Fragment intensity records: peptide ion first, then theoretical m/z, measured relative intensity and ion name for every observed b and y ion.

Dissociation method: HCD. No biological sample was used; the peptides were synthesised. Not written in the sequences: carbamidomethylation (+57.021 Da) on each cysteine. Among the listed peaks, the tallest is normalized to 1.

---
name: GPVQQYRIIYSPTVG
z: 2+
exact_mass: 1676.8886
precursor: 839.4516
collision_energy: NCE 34
peak_mz: [155.0815,175.1077,254.1499,276.1554,373.2082,382.2085,415.2194,460.2402,471.7614,510.2671,528.3035,609.8351,653.3511,673.3304,701.8775,829.4315,942.5156,1005.5728,1055.5996,1168.6361,1218.6630,1296.6947,1305.6949,1424.7533,1503.7954]
int: [0.87,0.39,0.33,0.15,1.00,0.21,0.24,0.18,0.32,0.08,0.21,0.17,0.12,0.06,0.07,0.42,0.39,0.13,0.76,0.20,0.80,0.19,0.99,0.17,0.09]
ion: ["b2","y2","b3","y3","y4","b4","b7++","y5","b8++","b5","b9++","b10++","b11++","b6","b12++","b7","b8","y9","b9","y10","b10","y11","b11","y12","b13"]

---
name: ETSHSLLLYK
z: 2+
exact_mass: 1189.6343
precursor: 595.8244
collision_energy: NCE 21
peak_mz: [147.1128,231.0975,310.1761,318.1296,423.2602,437.2633,455.1885,480.7793,522.7717,531.3031,536.3442,542.2205,649.4283,655.3046,736.4603,768.3887,873.5193,881.4727,960.5513,1044.5360,1061.5990]
int: [0.47,0.14,0.63,0.03,0.24,0.34,0.21,1.00,0.04,0.54,0.11,0.09,0.13,0.10,0.47,0.24,0.15,0.43,0.34,0.34,0.03]
ion: ["y1","b2","y2","b3","y3","y7++","b4","y8++","b9++","y9++","y4","b5","y5","b6","y6","b7","y7","b8","y8","b9","y9"]

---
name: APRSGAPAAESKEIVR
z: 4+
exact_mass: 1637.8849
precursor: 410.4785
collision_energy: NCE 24
peak_mz: [169.0972,175.1190,235.1295,270.6481,274.1874,319.1745,354.6930,366.2242,367.2084,387.2714,390.2116,430.7455,466.2640,469.2518,490.9390,501.7826,516.3140,523.2899,540.2889,550.3090,731.4410,860.4836,931.5208]
int: [0.03,0.02,0.04,0.11,0.01,0.09,0.03,0.12,1.00,0.03,0.01,0.03,0.18,0.15,0.03,0.28,0.07,0.35,0.44,0.53,0.02,0.01,0.01]
ion: ["b2","y1","b5++","b6++","y2","b7++","b8++","y6++","y10+++","y3","b9++","y7++","y8++","b5","y14+++","y9++","y4","y15+++","b6","y10++","y6","y7","y8"]

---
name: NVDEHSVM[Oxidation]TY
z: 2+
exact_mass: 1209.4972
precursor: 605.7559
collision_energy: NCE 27
peak_mz: [182.0812,214.1186,283.1288,329.1456,391.1774,430.1642,458.1881,464.6951,515.2189,548.7344,595.2471,682.2791,753.3236,781.3475,928.3829,997.3931,1029.4305,1096.4615]
int: [0.61,0.49,1.00,0.05,0.04,0.14,0.05,0.22,0.09,0.01,0.11,0.13,0.08,0.24,0.45,0.41,0.10,0.02]
ion: ["y1","b2","y2","b3","b7++","y3","b4","b8++","b9++","y9++","b5","b6","y6","b7","b8","y8","b9","y9"]

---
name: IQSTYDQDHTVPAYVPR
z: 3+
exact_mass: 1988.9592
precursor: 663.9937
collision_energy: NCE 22
peak_mz: [242.1499,329.1819,351.7003,595.2596,641.8306,644.7938,699.3441,702.3933,780.8757,831.3995,874.9156,938.9448]
int: [0.34,0.04,0.06,0.01,0.02,0.05,0.03,0.15,0.05,0.08,1.00,0.06]
ion: ["b2","b3","y6++","b10++","y11++","b11++","y12++","y6","y13++","y14++","y15++","y16++"]

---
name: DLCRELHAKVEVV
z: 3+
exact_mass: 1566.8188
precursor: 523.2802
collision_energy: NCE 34
peak_mz: [118.0863,217.1547,229.1183,337.6500,391.2320,447.7740,462.7214,498.2400,545.2501,562.2875,611.8217,644.3978,670.3612,674.2927,676.3430,725.8772,781.4567,787.3767,924.4356,995.4727]
int: [1.00,0.29,0.33,0.06,0.10,0.04,0.47,0.26,0.03,0.44,0.34,0.04,0.06,0.19,0.73,0.27,0.03,0.20,0.10,0.09]
ion: ["y1","y2","b2","b5++","y7++","y8++","b7++","b8++","b4","b9++","b10++","y6","y11++","b5","b11++","b12++","y7","b6","b7","b8"]

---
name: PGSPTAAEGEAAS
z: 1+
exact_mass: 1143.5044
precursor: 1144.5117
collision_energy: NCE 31
peak_mz: [242.1135,339.1663,440.2140,511.2511,582.2882,711.3308,768.3522,897.3948,903.4054,968.4319,1039.4691]
int: [0.40,0.32,0.39,0.71,0.78,1.00,0.38,0.87,0.51,0.65,0.56]
ion: ["b3","b4","b5","b6","b7","b8","b9","b10","y10","b11","b12"]